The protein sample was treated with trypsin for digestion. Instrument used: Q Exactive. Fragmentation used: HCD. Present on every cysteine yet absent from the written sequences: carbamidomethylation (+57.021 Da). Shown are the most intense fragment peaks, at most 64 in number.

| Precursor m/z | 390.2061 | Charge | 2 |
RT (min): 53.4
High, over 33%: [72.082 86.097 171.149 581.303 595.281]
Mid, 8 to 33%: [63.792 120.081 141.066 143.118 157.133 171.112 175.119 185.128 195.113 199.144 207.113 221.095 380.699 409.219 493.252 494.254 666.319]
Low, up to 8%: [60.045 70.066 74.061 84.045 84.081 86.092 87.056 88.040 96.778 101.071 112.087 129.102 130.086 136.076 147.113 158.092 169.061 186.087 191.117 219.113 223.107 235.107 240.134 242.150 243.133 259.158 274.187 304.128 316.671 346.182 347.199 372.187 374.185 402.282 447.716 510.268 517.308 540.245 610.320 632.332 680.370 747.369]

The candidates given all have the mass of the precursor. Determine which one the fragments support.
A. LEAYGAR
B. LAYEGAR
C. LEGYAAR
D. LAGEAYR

Choice D (LAGEAYR).

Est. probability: 0.90
Labelled peaks:
imm(E-H2O)	84.045
imm(L/I)	86.097
imm(R-NH3)	112.087
imm(Y)	136.076
a2+	157.133
y1-NH3+	158.092
y1+	175.119
b2+	185.128
b3+	242.150
y3+	409.219
y5+	595.281
y6+	666.319